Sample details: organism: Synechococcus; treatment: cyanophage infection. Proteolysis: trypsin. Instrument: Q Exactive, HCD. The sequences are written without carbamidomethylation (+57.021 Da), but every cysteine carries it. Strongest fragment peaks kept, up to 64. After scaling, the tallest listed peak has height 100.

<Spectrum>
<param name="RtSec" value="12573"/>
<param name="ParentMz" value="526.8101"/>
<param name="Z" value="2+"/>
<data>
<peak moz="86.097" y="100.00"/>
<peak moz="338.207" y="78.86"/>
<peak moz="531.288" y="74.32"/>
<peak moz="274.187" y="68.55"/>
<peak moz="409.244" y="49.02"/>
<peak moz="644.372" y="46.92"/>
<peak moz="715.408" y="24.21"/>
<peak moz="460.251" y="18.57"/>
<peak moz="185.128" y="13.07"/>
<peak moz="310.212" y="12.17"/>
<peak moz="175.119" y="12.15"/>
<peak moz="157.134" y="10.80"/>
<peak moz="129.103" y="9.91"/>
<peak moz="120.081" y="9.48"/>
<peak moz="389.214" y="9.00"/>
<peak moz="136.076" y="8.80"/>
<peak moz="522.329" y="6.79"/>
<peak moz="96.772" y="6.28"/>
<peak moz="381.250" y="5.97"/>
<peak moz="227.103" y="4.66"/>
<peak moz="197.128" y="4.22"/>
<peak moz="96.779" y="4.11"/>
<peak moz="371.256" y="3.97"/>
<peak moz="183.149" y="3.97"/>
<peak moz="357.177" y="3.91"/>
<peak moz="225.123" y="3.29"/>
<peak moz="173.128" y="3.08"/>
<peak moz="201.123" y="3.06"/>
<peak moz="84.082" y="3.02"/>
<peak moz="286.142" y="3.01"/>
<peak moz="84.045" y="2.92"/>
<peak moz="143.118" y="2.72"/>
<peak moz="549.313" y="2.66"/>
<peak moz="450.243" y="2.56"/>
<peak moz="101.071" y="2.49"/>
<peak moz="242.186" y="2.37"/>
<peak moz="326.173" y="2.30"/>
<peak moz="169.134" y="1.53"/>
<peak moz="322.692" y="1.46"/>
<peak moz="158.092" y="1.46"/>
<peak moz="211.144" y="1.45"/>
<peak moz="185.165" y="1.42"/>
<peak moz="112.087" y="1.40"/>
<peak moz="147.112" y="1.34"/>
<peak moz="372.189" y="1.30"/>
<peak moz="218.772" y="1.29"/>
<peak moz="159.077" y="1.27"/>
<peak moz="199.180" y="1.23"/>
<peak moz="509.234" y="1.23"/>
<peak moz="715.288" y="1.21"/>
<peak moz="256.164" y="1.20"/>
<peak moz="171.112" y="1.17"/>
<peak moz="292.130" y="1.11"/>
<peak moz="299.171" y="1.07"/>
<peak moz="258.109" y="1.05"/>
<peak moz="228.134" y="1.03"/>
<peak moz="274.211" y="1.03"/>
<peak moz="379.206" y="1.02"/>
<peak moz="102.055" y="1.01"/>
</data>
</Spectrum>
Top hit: (pyro)-QLLALAADVR (confidence 0.99)
Theoretical neutral mass: 1051.6026 Da
Bonds covered: 8 of 9
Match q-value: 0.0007
Residues whose order the peaks leave open: Q1-L2
Peaks accounted for: 86.097 -> L/I immonium, 338.207 -> b3+, 531.288 -> y5+, 274.187 -> y2+, 409.244 -> b4+, 644.372 -> y6+, 715.408 -> y7+, 460.251 -> y4+, 185.128 -> int. LA, 310.212 -> a3+, 175.119 -> y1+, 157.134 -> int. LA-CO, 389.214 -> y3+, 522.329 -> b5+, 381.250 -> a4+, 197.128 -> a2+, 357.177 -> int. AADV, 225.123 -> b2+, 286.142 -> int. ADV, 84.045 -> a1+, 101.071 -> Q immonium, 322.692 -> y6++, 158.092 -> y1-NH3+, 112.087 -> R-NH3 immonium, 372.189 -> y3-NH3+, 256.164 -> int. ALA, 258.109 -> int. AAD